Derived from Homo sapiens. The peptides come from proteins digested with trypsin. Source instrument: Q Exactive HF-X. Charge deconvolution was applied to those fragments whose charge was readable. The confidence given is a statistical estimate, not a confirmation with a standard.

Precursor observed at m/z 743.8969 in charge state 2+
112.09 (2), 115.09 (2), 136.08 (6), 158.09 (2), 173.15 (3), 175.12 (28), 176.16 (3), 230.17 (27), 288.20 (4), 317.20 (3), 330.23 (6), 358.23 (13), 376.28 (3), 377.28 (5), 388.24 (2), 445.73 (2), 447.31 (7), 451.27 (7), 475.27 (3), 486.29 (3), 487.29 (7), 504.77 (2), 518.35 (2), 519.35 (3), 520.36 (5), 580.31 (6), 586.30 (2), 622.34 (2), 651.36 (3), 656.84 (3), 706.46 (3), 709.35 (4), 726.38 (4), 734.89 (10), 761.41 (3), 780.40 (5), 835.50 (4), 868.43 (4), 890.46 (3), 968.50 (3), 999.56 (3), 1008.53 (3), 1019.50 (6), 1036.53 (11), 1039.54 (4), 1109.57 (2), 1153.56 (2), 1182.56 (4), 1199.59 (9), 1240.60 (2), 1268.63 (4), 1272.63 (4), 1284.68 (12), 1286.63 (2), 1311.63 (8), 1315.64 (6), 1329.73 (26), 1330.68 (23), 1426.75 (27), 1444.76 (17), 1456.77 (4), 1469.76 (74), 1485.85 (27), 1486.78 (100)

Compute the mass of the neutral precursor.
1485.779 Da, obtained as 2 × (m/z − 1.00728).

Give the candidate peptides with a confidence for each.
{"[TMT6plex]-SASFREEYIR": "99%"}

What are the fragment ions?
112.09 = R-NH3 immonium | 136.08 = Y immonium | 158.09 = y1-NH3+ | 175.12 = y1+ | 230.17 = intact tag | 288.20 = y2+ | 317.20 = b1+ | 388.24 = b2+ | 445.73 = b6-NH3++ | 451.27 = y3+ | 475.27 = b3+ | 580.31 = y4+ | 622.34 = b4+ | 656.84 = b9++ | 709.35 = y5+ | 734.89 = precursor-H2O++ | 761.41 = b5-NH3+ | 890.46 = b6-NH3+ | 1008.53 = a7+ | 1019.50 = b7-NH3+ | 1036.53 = b7+ | 1153.56 = y9-NH3+ | 1182.56 = b8-NH3+ | 1199.59 = b8+ | 1486.78 = precursor+

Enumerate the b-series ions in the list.
b1, b2, b3, b4, b7, b8 and b9.

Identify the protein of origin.
Plasminogen activator inhibitor 2 (SERPINB2, P05120), residues 134 to 143.

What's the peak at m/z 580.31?
You are looking at y4+ at m/z 580.31, which corresponds to the last 4 residues (EYIR), charge 1+.